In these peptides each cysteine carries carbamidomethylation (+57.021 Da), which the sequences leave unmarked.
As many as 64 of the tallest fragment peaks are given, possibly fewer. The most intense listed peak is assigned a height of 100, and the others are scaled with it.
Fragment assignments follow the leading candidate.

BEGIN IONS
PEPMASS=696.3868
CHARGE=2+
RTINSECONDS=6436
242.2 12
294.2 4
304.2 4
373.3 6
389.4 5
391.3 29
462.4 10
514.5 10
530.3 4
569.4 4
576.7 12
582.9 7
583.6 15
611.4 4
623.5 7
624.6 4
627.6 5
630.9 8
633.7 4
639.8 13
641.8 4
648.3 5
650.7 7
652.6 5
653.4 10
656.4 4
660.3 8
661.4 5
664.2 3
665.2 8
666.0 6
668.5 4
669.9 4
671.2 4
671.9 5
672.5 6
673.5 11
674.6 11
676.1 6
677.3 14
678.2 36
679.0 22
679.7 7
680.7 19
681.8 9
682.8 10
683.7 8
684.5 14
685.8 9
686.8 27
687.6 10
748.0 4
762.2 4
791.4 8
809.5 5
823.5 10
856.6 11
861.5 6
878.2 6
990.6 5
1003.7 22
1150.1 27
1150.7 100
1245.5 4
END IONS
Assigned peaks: b2 at 242.2, b3 at 389.4, y4 at 514.5, y5 at 627.6, y7 at 856.6, b7-NH3 at 861.5, y8 at 1003.7, y9 at 1150.7
Match: IQFFNDIFLTK[+6.0201]
Assignment confidence: 0.99
PTMs: a heavy SILAC label on K11
Molecular formula: C62[13C]6H100N14O17
Mass error: -0.1 ppm
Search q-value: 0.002
Protein's organism: Saccharomyces cerevisiae
Observed mass: 1390.759 Da

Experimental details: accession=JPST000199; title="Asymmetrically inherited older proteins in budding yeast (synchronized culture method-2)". The sample was prepared from Saccharomyces cerevisiae. Conditions of this sample: run type: fraction series; material: mother cells; time: one synchronized cell cycle from virgin G1 cells; fraction: 11. The digestion used trypsin. Source instrument: LTQ Orbitrap. The fragment scans are low resolution (about ±0.5 m/z).